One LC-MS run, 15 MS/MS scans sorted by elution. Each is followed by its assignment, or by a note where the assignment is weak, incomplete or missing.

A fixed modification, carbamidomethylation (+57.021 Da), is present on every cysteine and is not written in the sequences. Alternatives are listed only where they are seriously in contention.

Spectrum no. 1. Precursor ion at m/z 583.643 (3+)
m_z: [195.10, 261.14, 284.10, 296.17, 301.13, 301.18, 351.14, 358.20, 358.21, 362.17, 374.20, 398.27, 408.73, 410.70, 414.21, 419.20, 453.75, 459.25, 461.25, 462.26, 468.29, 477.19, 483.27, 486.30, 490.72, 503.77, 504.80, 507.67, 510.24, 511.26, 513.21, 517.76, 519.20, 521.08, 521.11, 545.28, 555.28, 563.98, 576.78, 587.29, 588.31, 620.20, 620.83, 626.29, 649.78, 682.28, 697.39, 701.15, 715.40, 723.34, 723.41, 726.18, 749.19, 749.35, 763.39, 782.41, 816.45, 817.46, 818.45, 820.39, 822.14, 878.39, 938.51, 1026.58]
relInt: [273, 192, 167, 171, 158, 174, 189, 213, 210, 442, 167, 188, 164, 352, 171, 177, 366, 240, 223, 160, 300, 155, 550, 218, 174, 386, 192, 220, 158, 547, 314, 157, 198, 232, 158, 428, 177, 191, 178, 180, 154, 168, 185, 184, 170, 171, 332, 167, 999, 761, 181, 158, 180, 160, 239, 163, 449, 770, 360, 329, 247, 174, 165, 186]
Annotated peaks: 301.18 [internal TAK], 358.21 [y3], 362.17 [b6++], 374.20 [b3], 408.73 [y8++], 410.70 [b7++], 414.21 [internal LYH], 468.29 [y4-H2O], 483.27 [a4], 486.30 [y4], 504.80 [y10-H2O++], 511.26 [b4], 513.21 [internal YHPD], 517.76 [b9++], 697.39 [y7-H2O], 715.40 [y7], 723.34 [b6], 816.45 [y8], 820.39 [b7], 1026.58 [y10]
Best hit: PLYHPDPLTGTAKPNK
ID confidence: 0.99
Formula: C80H125N21O23
Bonds covered: 8 of 15

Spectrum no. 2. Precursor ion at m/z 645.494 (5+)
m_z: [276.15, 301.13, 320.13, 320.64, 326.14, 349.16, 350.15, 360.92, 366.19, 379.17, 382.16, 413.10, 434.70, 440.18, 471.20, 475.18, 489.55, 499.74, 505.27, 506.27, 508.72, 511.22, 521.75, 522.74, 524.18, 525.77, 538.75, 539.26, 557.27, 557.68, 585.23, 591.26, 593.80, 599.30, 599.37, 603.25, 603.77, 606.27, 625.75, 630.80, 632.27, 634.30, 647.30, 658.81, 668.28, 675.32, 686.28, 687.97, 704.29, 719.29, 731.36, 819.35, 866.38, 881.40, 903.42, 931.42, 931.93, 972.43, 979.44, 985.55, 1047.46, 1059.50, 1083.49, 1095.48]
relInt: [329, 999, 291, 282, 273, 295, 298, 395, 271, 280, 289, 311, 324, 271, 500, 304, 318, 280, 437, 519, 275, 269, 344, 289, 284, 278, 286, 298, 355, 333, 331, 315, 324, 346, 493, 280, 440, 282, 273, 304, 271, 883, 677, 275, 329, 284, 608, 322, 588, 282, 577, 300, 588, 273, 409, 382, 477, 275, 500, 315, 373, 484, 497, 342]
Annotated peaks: no ion series assigned
Best hit: unknown

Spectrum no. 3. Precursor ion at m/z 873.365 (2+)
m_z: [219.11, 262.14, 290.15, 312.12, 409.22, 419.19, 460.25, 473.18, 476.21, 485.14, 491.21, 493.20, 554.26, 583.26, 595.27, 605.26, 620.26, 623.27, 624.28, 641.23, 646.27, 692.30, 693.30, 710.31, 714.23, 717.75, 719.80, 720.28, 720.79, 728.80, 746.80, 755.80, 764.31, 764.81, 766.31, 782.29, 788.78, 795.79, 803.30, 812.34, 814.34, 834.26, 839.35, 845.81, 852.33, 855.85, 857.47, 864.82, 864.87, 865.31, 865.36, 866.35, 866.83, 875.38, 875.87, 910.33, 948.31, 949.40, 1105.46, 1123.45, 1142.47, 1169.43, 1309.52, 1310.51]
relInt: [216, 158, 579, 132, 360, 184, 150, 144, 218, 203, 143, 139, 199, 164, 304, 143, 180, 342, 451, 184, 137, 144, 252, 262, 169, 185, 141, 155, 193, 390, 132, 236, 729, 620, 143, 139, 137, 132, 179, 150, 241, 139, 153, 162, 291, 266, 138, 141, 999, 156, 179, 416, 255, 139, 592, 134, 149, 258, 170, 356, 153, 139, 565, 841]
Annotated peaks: 219.11 [b2], 290.15 [b3], 605.26 [b6-H2O], 623.27 [b6], 692.30 [b7-H2O], 710.31 [b7], 719.80 [y14-H2O++], 720.28 [y14-NH3++], 728.80 [y14++], 755.80 [y15-NH3++], 764.31 [y15++], 866.35 [b9-H2O], 949.40 [y9], 1123.45 [y11], 1309.52 [y13], 1310.51 [y13 isotope]
Best hit: FAAFGESSSSGT[Dehydrated]EMNNK
ID confidence: 0.15
Other candidates: FAAFGESSSS[Dehydrated]GTEMNNK (prob. 0.10); FAAFGESSS[Dehydrated]SGTEMNNK (prob. 0.10); FAAFGESSSSGTE[Dehydrated]MNNK (prob. 0.05)

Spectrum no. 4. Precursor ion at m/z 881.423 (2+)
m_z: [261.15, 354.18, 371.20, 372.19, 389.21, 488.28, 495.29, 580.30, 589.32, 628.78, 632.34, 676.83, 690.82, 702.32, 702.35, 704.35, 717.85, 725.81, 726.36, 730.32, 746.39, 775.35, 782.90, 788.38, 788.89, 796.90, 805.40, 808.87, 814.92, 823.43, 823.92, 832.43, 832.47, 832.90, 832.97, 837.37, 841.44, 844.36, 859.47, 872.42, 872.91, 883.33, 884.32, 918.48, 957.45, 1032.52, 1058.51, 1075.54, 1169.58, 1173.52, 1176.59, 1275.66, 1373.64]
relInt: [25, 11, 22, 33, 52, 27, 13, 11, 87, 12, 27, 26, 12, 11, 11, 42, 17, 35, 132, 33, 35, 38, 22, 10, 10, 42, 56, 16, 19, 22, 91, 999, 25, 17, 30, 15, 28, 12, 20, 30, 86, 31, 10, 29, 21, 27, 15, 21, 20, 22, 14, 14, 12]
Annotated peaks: 261.15 [y2], 371.20 [y3-H2O], 372.19 [y3-NH3], 389.21 [y3], 488.28 [y4], 495.29 [b5-H3PO4], 589.32 [y5], 628.78 [b11-H2O++], 632.34 [b6-H3PO4], 676.83 [y12-H3PO4++], 702.35 [b13-H3PO4++], 704.35 [y6], 725.81 [y12++], 726.36 [y13-H3PO4++], 730.32 [b6], 746.39 [b7-H3PO4], 775.35 [y13++], 782.90 [y14-H3PO4++], 805.40 [y7], 832.43 [p-H3PO4++], 844.36 [b7], 859.47 [b8-H3PO4], 872.42 [p-H2O++], 872.91 [p-NH3++], 918.48 [y8], 957.45 [b8], 1032.52 [y9], 1075.54 [b10-H3PO4], 1169.58 [y10], 1173.52 [b10], 1176.59 [b11-H3PO4], 1275.66 [b12-H3PO4], 1373.64 [b12]
Best hit: VIVS[Phospho]NHNLTDTVQNK
ID confidence: 0.99
Formula: C71H121N22O28P
Bonds covered: 11 of 14

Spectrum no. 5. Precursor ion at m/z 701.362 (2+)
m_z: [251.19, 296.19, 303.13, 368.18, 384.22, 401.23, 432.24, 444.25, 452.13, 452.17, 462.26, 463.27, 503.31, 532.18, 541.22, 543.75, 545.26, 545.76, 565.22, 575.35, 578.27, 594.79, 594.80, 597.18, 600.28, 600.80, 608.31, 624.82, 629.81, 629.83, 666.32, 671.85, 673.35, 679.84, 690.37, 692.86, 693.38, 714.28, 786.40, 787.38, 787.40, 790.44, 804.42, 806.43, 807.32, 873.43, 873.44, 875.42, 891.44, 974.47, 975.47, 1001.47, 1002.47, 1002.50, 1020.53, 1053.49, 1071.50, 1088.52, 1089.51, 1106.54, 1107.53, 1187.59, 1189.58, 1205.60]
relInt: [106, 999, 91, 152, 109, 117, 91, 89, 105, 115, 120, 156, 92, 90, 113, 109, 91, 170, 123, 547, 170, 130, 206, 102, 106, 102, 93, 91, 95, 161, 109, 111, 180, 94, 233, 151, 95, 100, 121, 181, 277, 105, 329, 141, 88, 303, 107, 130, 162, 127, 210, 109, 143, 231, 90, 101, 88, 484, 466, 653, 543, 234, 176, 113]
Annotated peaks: no ion series assigned
Best hit: not identified

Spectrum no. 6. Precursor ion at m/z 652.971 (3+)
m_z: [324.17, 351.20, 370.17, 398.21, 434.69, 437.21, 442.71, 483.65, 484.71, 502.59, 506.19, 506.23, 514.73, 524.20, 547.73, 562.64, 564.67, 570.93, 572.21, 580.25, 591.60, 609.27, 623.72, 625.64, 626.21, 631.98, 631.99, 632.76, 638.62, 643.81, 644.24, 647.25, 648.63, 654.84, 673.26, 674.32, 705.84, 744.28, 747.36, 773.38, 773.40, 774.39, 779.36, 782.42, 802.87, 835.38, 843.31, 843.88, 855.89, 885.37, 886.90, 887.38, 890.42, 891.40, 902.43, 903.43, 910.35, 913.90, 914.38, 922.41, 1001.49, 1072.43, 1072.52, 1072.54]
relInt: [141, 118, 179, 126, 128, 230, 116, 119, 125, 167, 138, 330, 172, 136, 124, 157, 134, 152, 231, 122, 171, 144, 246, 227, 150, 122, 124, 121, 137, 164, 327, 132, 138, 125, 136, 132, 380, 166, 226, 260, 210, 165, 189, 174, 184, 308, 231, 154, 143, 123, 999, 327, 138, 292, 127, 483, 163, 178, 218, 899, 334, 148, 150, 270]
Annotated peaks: 437.21 [internal HEAV], 442.71 [y8-H2O++], 591.60 [y16+++], 773.40 [y7], 885.37 [b8], 886.90 [y16++], 890.42 [y17-CH4SO++], 902.43 [y8], 913.90 [y17-NH3++], 922.41 [y17++], 1001.49 [y9], 1072.54 [y10]
Best hit: IASEM[Oxidation]AHEAVELT[Dehydrated]AAEMR
ID confidence: 0.30

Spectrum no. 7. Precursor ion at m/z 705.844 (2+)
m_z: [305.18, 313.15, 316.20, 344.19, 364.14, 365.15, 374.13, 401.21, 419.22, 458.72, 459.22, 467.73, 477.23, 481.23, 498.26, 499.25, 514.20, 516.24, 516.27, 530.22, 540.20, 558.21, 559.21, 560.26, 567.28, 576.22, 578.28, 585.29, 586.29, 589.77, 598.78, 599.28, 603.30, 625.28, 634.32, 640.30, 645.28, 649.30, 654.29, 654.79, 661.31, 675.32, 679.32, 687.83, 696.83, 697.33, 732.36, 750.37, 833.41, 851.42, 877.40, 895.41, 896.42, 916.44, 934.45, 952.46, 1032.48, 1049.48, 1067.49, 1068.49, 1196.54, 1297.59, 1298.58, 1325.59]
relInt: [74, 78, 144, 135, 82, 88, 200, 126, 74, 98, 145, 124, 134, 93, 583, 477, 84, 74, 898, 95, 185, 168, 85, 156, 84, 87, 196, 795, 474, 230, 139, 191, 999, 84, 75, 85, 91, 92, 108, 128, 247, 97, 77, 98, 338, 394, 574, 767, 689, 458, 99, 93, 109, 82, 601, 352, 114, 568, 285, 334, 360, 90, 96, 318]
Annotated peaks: 305.18 [y3], 313.15 [internal PNT], 344.19 [b3-H2O], 401.21 [y4-H2O], 419.22 [y4], 458.72 [y9-H2O++], 459.22 [b4-H2O], 467.73 [y9++], 477.23 [b4], 498.26 [y5-H2O], 499.25 [y5-NH3], 516.24 [y10-H2O++], 516.27 [y5], 560.26 [b5-H2O], 567.28 [y6-H2O], 578.28 [b5], 585.29 [y6], 589.77 [y11-H2O++], 598.78 [y11++], 599.28 [y11++ isotope], 640.30 [y12-H2O++], 649.30 [y12++], 661.31 [b6-H2O], 679.32 [b6], 696.83 [p-H2O++], 697.33 [p-H2O++ isotope], 732.36 [y7], 833.41 [y8], 877.40 [b8-H2O], 895.41 [b8], 916.44 [y9-H2O], 934.45 [y9], 1049.48 [y10], 1196.54 [y11], 1297.59 [y12]
Best hit: LTFDTTFS[Dehydrated]PNTGK
ID confidence: 0.65
Other candidates: LTFDTT[Dehydrated]FSPNTGK (prob. 0.20)

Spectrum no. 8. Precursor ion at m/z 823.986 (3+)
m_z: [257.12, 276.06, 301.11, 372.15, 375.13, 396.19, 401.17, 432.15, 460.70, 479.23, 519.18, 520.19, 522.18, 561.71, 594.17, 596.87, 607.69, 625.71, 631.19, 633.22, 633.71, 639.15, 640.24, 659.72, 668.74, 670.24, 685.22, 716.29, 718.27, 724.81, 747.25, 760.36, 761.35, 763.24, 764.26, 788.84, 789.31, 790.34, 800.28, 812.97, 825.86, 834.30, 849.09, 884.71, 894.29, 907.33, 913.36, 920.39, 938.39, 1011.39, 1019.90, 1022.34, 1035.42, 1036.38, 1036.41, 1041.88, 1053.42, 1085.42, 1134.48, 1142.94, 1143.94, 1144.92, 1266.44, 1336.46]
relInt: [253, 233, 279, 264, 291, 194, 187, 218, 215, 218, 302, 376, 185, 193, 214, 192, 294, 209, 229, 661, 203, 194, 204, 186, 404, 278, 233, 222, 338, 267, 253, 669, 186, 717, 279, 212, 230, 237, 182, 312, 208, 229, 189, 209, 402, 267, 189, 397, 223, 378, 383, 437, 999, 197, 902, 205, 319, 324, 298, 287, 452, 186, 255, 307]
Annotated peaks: no ion series assigned
Best hit: unidentified

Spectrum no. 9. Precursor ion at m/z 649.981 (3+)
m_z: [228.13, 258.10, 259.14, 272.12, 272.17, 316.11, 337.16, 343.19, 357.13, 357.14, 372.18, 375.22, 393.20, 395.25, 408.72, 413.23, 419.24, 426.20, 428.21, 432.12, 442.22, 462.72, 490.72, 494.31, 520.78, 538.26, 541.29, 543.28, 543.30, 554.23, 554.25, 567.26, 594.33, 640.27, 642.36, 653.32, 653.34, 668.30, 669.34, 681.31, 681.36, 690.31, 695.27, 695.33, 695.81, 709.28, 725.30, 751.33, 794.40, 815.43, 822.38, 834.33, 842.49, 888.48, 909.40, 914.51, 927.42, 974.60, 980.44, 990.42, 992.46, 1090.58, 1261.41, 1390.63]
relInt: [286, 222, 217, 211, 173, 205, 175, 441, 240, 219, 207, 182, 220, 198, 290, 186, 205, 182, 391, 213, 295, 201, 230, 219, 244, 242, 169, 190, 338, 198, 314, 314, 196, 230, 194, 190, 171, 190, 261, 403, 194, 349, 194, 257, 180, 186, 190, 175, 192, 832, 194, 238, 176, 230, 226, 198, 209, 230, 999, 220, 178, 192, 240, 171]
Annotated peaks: no ion series assigned
Best hit: no peptide assigned

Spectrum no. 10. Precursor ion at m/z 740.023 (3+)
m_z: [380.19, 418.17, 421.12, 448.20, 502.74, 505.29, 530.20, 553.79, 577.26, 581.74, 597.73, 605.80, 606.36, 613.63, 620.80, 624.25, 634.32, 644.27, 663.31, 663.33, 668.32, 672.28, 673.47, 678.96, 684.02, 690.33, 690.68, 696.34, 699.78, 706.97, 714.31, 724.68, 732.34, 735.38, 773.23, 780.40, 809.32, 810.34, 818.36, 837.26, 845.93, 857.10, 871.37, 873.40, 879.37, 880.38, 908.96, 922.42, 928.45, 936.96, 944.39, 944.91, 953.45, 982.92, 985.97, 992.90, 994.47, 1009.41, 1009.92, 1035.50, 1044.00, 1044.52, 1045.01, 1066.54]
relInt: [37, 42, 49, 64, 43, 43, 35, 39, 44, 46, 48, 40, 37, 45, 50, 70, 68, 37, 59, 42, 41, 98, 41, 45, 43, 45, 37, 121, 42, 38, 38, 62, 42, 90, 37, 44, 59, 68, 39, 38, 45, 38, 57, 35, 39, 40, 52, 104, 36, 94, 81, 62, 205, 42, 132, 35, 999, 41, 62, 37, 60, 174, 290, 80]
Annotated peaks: 380.19 [internal ELH], 505.29 [y5], 668.32 [b12-NH3++], 696.34 [y19+++], 735.38 [y7], 928.45 [y17-NH3++], 936.96 [y17++], 953.45 [y9], 985.97 [y18-NH3++], 994.47 [y18++], 1035.50 [y19-NH3++], 1044.00 [y19++], 1066.54 [y10]
Best hit: MVN[Deamidated]GQEELHIISMETTSIGK
ID confidence: 0.80

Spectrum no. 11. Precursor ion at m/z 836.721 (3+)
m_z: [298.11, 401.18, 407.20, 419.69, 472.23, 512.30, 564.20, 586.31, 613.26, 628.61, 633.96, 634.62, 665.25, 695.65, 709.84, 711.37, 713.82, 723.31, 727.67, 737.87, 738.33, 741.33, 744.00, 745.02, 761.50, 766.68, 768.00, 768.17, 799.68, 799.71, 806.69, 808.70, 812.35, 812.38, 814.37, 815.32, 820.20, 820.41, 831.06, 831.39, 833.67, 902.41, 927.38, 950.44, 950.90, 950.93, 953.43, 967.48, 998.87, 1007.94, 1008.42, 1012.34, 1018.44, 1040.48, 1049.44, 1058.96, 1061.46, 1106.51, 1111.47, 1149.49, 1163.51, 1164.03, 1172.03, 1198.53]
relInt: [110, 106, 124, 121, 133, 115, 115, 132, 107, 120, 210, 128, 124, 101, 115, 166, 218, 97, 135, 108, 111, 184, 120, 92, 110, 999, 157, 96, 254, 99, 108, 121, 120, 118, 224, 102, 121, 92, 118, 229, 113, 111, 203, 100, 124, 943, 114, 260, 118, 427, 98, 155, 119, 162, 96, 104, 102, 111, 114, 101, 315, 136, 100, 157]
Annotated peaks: 472.23 [y3-H2O], 741.33 [y5], 766.68 [y19+++], 812.38 [y6], 820.41 [b8], 831.06 [p-NH3+++], 831.39 [p-NH3+++ isotope], 927.38 [y7], 950.44 [y15++], 967.48 [b9], 1007.94 [y16++], 1040.48 [y8], 1049.44 [y17++], 1149.49 [y19++]
Best hit: IPSIT[Dehydrated]DPNFINNCLDAHNEWR
ID confidence: 0.20
Other candidates: IPS[Dehydrated]ITDPNFINNCLDAHNEWR (prob. 0.15)

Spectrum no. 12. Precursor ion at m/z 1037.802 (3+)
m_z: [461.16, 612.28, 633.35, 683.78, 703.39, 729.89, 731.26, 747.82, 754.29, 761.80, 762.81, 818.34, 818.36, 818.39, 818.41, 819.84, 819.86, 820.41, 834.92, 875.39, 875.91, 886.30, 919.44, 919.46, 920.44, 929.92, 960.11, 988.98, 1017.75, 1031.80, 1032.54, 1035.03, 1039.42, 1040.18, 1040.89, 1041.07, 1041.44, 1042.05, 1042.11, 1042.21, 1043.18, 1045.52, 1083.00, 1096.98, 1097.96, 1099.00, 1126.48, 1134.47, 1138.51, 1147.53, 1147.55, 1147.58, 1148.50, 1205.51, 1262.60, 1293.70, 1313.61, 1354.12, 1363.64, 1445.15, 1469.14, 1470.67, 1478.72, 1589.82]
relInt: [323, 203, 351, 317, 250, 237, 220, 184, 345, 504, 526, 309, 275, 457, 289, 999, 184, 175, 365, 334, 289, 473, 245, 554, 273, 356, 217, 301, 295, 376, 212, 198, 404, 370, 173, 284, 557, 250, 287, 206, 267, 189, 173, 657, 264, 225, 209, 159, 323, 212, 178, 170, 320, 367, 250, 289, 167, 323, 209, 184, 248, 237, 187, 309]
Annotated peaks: 703.39 [y6], 761.80 [b13++], 818.36 [b14++], 818.41 [y7], 919.46 [y8], 1031.80 [p-H2O+++], 1032.54 [y9], 1096.98 [b19++], 1138.51 [b20-H2O++], 1147.58 [y10], 1262.60 [y11], 1313.61 [y23++], 1363.64 [y12], 1469.14 [b26++], 1589.82 [y14]
Best hit: LQEN[Deamidated]NHCHVACSALITDDLTDAIICAR
ID confidence: 0.40
Other candidates: LQ[Deamidated]ENNHCHVACSALITDDLTDAIICAR (prob. 0.25); LQENN[Deamidated]HCHVACSALITDDLTDAIICAR (prob. 0.20)

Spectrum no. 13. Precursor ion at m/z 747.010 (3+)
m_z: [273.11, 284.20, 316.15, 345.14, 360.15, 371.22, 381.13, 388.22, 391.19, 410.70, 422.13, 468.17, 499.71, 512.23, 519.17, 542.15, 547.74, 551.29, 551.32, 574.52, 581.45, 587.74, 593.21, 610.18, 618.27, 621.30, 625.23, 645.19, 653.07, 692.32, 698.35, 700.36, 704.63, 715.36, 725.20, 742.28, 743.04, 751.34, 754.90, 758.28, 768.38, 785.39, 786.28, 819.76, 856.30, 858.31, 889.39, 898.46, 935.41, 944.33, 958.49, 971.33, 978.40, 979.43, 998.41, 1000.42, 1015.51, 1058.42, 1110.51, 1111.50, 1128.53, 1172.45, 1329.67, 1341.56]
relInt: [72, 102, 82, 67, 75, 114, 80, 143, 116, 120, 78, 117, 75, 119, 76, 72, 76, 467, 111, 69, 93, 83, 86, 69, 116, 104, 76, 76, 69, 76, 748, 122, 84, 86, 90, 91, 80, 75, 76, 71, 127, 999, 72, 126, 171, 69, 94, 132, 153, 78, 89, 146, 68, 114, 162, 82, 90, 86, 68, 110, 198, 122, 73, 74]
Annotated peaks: 284.20 [b3], 316.15 [internal SID], 371.22 [b4], 388.22 [y3], 551.29 [y4], 621.30 [y10++], 698.35 [y5], 751.34 [b8], 768.38 [y6-NH3], 785.39 [y6], 898.46 [y7], 978.40 [y17++], 998.41 [b10], 1110.51 [y9-H2O], 1111.50 [b11], 1128.53 [y9], 1341.56 [b13]
Best hit: AVISPD[Dehydrated]GECSIDDLSFYVNR
ID confidence: 0.15
Other candidates: AVISPDGE[Dehydrated]CSIDDLSFYVNR (prob. 0.10); AVISPDGECS[Dehydrated]IDDLSFYVNR (prob. 0.10)

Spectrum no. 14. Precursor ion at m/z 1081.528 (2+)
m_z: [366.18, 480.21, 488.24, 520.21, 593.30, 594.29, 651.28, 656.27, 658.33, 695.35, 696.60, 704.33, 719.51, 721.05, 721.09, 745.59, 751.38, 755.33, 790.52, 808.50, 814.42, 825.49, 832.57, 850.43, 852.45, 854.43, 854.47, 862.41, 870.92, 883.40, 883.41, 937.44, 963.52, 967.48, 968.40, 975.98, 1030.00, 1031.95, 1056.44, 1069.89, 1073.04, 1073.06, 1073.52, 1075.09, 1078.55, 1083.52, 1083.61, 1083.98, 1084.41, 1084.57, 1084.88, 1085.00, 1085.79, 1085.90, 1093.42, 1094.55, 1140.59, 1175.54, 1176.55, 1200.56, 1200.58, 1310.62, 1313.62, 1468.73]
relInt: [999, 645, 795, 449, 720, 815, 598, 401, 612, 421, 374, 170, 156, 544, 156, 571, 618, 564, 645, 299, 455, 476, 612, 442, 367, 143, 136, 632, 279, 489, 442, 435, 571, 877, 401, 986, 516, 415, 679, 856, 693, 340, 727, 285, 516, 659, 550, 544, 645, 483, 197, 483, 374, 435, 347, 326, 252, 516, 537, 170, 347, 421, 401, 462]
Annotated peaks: 366.18 [b3], 480.21 [b4], 593.30 [b5], 751.38 [b7], 850.43 [b8], 852.45 [y8], 870.92 [b16-H2O++], 963.52 [b9], 967.48 [y9], 1073.04 [p-NH3++], 1094.55 [b10], 1310.62 [b12], 1468.73 [y14]
Best hit: N[Deamidated]LHNITGVLMTDSDFVSAVK
ID confidence: 0.80
Other candidates: NLHN[Deamidated]ITGVLMTDSDFVSAVK (prob. 0.10)

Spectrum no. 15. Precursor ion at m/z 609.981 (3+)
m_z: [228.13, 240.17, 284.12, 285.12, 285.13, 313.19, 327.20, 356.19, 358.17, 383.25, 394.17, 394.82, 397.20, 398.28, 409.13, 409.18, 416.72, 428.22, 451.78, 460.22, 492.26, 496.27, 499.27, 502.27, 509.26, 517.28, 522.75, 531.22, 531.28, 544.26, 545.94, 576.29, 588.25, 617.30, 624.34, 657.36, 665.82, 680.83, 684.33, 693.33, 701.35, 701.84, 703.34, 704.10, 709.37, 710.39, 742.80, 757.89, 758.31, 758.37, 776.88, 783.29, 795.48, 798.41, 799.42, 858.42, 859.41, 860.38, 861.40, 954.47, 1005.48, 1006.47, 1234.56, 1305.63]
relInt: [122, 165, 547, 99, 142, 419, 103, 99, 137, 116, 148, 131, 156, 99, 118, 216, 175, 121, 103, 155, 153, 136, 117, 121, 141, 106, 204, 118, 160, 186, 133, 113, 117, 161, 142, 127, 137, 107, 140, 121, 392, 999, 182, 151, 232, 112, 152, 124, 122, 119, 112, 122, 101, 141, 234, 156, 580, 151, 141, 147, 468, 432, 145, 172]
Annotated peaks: 284.12 [internal PAD], 313.19 [b3], 327.20 [internal VNL], 358.17 [internal LFN[Ammonia-loss]], 428.22 [y4-NH3], 576.29 [y5], 693.33 [y13-NH3++], 701.84 [y13++], 859.41 [y8], 1006.47 [y9], 1305.63 [y12]
Best hit: VVNLPADLFN[Ammonia-loss]SVMNVGR
ID confidence: 0.30
Other candidates: VVNLPADLFNSVMN[Ammonia-loss]VGR (prob. 0.05)

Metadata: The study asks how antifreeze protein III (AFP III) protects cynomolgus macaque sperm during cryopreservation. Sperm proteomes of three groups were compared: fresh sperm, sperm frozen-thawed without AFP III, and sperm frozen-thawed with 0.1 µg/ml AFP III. Sample details: organism: Macaca fascicularis; material: sperm. Proteolysis: trypsin. The instrument in this experiment was timsTOF Pro.